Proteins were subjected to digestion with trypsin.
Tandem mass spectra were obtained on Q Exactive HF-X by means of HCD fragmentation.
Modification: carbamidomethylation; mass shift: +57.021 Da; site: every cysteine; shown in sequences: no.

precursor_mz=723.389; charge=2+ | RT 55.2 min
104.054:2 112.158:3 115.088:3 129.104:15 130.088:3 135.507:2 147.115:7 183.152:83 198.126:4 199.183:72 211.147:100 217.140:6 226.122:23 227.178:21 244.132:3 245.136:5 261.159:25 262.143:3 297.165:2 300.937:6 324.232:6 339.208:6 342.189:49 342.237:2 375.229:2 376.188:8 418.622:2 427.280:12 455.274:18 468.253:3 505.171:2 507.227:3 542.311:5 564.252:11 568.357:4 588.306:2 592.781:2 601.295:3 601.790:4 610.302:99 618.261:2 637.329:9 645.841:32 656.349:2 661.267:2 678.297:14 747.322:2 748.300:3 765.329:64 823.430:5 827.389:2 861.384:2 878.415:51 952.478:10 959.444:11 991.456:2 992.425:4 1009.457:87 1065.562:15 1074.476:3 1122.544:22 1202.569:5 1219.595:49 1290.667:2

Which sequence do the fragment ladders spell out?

The neutral mass calculated from the precursor m/z 723.389 and charge 2+ is 1444.763 Da.

The y series is read from the C-terminus and starts from water plus a proton (19.018):
y1 147.115: +128.097 = K
y2 261.159: +114.044 = N
y3 376.188: +115.029 = D
y4 507.227: +131.039 = M
y5 564.252: +57.025 = G
y6 678.297: +114.045 = N
y7 765.329: +87.032 = S
y8 878.415: +113.086 = L/I
y9 1009.457: +131.042 = M
y10 1122.544: +113.087 = L/I
y11 1219.595: +97.051 = P
Last y -> MH+ (whole peptide): 226.18 = maybe L/I + L/I

b series, read from the N-terminus, starting from a proton (1.007):
b2 227.178: +226.171 = maybe L/I + L/I
b3 324.232: +97.054 = P
b5 568.357: +244.125 = possibly F + P, or L/I + M (order not shown)

Sequence with mass gaps: [226.171]PLMLSNGMDNK. Any L could be I.

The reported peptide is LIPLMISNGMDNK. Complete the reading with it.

- LI: calculated 226.168, observed 226.171
Whole peptide: calculated 1444.742 Da, measured 1444.763.

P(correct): 99%
Labelled peaks: {"104.054": "immonium M", "129.104": "y1-H2O", "130.088": "y1-NH3", "147.115": "y1", "183.152": "int IP-CO", "199.183": "a2", "211.147": "int IP", "217.140": "int LM-CO", "227.178": "b2", "244.132": "y2-NH3", "245.136": "int LM", "261.159": "y2", "324.232": "b3", "342.189": "int PLM", "376.188": "y3", "455.274": "int IPLM", "507.227": "y4", "542.311": "int PLMIS", "564.252": "y5", "568.357": "b5", "601.295": "y11-H2O^2", "601.790": "y11-NH3^2", "610.302": "y11^2", "656.349": "int PLMISN", "661.267": "y6-NH3", "678.297": "y6", "747.322": "y7-H2O", "748.300": "y7-NH3", "765.329": "y7", "861.384": "y8-NH3", "878.415": "y8", "992.425": "y9-NH3", "1009.457": "y9", "1122.544": "y10", "1202.569": "y11-NH3", "1219.595": "y11"}
Probable co-eluting peptide: GVPQIEVSFDIDK [z=2] - y2 262.143, y3 375.229, y5 637.329, y7 823.430, y8 952.478, y9 1065.562, y11 1290.667